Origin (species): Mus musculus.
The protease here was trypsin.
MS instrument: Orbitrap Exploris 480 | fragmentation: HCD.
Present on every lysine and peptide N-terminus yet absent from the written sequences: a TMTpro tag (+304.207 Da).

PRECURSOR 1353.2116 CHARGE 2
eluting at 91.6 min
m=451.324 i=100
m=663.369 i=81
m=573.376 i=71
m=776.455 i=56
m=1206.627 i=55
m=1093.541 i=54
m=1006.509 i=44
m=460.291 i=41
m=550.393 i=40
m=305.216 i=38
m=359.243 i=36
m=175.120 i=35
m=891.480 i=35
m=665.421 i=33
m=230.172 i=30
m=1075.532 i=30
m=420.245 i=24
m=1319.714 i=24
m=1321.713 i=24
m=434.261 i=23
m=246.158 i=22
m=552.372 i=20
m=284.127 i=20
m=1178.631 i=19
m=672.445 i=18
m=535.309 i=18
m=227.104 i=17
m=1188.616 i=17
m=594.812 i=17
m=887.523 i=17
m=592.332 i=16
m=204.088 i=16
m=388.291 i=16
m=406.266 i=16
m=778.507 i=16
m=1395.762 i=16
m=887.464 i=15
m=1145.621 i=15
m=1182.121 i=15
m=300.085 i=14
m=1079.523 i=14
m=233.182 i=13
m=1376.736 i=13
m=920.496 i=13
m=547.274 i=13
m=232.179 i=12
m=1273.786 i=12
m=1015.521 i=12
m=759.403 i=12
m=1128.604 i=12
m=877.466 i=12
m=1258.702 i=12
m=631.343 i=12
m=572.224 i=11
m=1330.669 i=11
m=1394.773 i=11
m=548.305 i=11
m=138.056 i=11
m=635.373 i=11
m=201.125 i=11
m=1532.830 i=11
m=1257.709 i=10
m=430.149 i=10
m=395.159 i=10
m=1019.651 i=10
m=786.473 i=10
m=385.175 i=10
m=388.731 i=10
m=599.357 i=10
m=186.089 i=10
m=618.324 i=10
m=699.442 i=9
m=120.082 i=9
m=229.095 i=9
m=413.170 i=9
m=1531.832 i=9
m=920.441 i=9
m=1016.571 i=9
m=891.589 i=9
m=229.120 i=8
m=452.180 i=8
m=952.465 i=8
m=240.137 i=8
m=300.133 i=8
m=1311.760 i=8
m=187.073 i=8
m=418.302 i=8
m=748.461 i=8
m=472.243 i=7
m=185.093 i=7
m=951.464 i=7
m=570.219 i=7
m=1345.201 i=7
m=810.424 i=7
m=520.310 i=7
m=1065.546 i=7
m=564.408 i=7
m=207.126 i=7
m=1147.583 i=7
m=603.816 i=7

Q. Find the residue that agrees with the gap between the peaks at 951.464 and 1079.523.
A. The distance between the peaks is 128.059, which fits the residue mass of glutamine (Q), 128.059.

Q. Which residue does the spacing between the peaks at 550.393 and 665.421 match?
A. gap=115.028; residue=aspartate (D); residue mass=115.027

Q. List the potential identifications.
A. DQM[Oxidation]QQQLSDYEQLLDVK
Posterior probability: 0.99
Next best: n/a

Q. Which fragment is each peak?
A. 305.216 [cleaved tag], 420.245 [b1+], 451.324 [y1+], 520.310 [a2+], 548.305 [b2+], 550.393 [y2+], 631.343 [b3-CH4SO+], 665.421 [y3+], 759.403 [b4-CH4SO+], 778.507 [y4+], 887.464 [b5-CH4SO+], 891.589 [y5+], 951.464 [b5+], 952.465 [b5+ isotope], 1015.521 [b6-CH4SO+], 1019.651 [y6+], 1079.523 [b6+], 1128.604 [b7-CH4SO+], 1311.760 [y8+], 1330.669 [b9-CH4SO+]

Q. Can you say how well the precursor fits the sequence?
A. The error is +7.8 ppm relative to the theoretical m/z of 1353.2010.

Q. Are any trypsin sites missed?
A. Missed sites: 0.